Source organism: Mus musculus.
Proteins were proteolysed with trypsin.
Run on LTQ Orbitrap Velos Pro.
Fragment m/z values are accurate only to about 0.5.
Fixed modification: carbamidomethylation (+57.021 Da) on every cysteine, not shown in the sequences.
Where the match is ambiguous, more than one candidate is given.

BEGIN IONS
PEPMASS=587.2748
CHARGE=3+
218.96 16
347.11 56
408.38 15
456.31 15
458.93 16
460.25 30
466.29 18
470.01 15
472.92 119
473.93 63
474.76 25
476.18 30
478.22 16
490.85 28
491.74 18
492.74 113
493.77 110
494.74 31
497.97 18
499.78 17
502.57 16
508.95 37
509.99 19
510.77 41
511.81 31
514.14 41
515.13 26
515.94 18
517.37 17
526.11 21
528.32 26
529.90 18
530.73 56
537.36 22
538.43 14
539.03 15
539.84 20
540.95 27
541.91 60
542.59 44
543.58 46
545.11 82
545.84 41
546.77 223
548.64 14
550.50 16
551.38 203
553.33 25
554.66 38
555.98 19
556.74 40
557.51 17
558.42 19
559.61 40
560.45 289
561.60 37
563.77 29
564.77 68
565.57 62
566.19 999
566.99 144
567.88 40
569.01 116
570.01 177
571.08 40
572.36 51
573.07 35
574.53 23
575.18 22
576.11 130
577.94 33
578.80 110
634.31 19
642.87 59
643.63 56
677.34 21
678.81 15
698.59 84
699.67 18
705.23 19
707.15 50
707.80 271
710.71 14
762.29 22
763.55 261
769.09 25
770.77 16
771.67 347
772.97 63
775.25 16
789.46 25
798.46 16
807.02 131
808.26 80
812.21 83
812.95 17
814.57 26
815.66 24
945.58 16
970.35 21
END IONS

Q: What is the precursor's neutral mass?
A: 1758.803 Da, from (m/z − 1.00728) × 3.

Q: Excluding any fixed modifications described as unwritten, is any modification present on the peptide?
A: Yes. Modification entry: oxidation on M1.

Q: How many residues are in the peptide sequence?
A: It has 15 residues.

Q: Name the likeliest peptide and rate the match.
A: M(+15.99)AQENPKMHNSEISK - 99%

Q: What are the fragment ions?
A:
537.36: y9^2+
677.34: y6
698.59: b12-H2O^2+ or y12-H2O^2+
707.80: y12^2+ or b12^2+
771.67: y13^2+
807.02: y14^2+

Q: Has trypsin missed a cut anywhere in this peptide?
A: After K7; 1 in total.

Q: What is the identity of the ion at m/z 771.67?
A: The peak at m/z 771.67 comes from y13^2+, that is, the last 13 residues (QENPKMHNSEISK), charge 2+.

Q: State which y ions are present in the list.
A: y6, y9, y13 and y14.

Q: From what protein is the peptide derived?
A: Transcription factor SOX-14 (Sox14, Q04892), residues 26 to 40 (not unique: other genes encoding it, 3).